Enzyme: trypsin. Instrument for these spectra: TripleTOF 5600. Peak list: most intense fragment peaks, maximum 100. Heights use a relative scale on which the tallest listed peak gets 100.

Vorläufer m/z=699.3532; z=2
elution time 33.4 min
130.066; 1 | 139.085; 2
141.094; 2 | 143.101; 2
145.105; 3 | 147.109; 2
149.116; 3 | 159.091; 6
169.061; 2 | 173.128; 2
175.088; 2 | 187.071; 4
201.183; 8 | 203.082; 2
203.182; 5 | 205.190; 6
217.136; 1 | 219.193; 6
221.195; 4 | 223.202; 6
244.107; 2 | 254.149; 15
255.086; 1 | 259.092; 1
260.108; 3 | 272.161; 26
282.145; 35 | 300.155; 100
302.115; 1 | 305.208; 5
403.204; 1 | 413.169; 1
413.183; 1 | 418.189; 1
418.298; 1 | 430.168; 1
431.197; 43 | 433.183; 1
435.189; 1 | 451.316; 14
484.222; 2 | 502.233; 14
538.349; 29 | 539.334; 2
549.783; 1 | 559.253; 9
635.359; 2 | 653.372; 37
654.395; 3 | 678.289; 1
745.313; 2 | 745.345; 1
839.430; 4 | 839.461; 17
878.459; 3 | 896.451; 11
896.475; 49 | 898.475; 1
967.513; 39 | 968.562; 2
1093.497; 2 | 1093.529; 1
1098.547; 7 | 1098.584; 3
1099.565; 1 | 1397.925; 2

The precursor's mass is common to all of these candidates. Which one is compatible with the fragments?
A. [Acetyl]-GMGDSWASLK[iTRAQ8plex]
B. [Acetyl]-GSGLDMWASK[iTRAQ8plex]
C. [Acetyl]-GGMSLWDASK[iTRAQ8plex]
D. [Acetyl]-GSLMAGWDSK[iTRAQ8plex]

Answer D: [Acetyl]-GSLMAGWDSK[iTRAQ8plex].

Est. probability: 0.99
Fragment annotation:
m/z 300.16: b3
m/z 896.48: y5
m/z 431.20: b4
m/z 967.51: y6
m/z 653.37: y3
m/z 282.15: b3-18
m/z 538.35: y2
m/z 272.16: a3
m/z 839.46: y4
m/z 451.32: y1
m/z 502.23: b5
m/z 559.25: b6
m/z 1098.55: y7
m/z 159.09: Imm-W
m/z 187.07: b2
m/z 260.11: MAG internal
m/z 878.46: y5-18
m/z 169.06: b2-18
m/z 635.36: y3-18
m/z 244.11: GW internal
m/z 484.22: b5-18
m/z 413.18: b4-18
m/z 745.35: b7
m/z 302.12: WD internal
m/z 430.17: AGWD internal
m/z 549.78: y7(2+)